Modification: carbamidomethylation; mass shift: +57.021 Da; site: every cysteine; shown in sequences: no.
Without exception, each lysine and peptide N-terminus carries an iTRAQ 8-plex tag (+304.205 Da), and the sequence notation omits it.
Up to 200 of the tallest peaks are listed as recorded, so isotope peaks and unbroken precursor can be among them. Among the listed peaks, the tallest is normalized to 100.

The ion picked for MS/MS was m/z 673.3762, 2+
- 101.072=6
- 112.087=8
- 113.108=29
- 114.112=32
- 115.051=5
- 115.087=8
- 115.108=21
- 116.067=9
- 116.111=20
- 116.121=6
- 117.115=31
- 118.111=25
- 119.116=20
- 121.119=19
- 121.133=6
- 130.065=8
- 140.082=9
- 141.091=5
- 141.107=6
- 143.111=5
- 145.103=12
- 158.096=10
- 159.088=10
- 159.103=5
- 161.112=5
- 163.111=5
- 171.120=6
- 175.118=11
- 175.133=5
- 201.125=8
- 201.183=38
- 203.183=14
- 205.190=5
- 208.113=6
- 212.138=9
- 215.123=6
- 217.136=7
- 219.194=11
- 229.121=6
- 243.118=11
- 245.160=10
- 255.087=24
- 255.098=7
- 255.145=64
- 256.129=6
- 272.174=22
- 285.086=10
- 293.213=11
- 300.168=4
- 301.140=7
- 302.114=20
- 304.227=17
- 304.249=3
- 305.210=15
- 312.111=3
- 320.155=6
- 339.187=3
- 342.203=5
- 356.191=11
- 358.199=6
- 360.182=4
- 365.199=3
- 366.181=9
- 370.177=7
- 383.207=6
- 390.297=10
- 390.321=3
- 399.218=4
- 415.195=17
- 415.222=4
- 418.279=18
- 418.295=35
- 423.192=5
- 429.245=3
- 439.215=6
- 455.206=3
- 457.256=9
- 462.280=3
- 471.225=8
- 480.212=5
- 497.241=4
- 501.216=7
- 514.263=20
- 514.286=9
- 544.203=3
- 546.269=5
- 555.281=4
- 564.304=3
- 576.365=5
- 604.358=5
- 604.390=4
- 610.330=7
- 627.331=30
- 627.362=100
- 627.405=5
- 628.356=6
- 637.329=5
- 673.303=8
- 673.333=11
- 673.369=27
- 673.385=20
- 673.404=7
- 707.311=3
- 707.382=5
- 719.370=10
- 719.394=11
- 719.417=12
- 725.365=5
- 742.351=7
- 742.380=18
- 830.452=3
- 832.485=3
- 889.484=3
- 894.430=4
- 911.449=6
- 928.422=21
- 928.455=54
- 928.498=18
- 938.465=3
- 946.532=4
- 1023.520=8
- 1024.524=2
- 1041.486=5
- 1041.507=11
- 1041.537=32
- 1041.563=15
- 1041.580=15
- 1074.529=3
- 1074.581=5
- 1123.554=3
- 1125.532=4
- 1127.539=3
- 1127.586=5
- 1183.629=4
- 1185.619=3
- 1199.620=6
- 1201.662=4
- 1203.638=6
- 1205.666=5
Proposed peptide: IWDIGGQPR
Match confidence: 85%
Alternative assignments: LWDIGGQPR (confidence 10%)
Mass alone cannot separate the I and L versions.
Molecular formula: C54[13C]7H96N17[15N]O16
Error: -5.8 ppm
Explained intensity: 45%
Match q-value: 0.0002
Neutral mass: 1344.738 Da
Peak identities for the leading candidate: 112.09 is immonium R-NH3, 113.11 is reporter ion, 114.11 is reporter ion, 115.11 is reporter ion, 116.11 is reporter ion, 116.12 is reporter ion, 117.12 is reporter ion, 118.11 is reporter ion, 119.12 is reporter ion, 121.12 is reporter ion, 159.09 is immonium W, 175.12 is y1+, 255.15 is y2-NH3+, 272.17 is y2+, 305.21 is intact tag, 356.19 is int IGGQ, 383.21 is y3-NH3+, 390.30 is a1+, 415.20 is int WDI, 418.30 is b1+, 457.26 is y4+, 497.24 is y5-NH3+, 514.26 is y5+, 610.33 is y6-NH3+, 627.36 is y6+, 719.39 is b3+, 725.37 is y7-NH3+, 742.38 is y7+, 832.49 is b4+, 911.45 is y8-NH3+, 928.46 is y8+, 928.50 is b6-H2O+, 946.53 is b6+, 1074.58 is b7+

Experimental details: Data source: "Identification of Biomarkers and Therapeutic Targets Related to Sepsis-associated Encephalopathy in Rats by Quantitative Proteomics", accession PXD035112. The sample comes from Rattus norvegicus. The study looks for brain proteins altered in sepsis-associated encephalopathy in a rat model. Rats got cecal ligation and puncture (CLP) or sham surgery, whole brains were taken 24 h later, and pooled brain lysates from both groups were compared by isobaric-labelled quantitative proteomics. Sample details: strain: Sprague-Dawley; material: whole brain tissue; time: 24 h after surgery; mixed groups: cecal ligation and puncture sepsis and sham surgery. The sample was digested using trypsin. Acquired on TripleTOF 5600.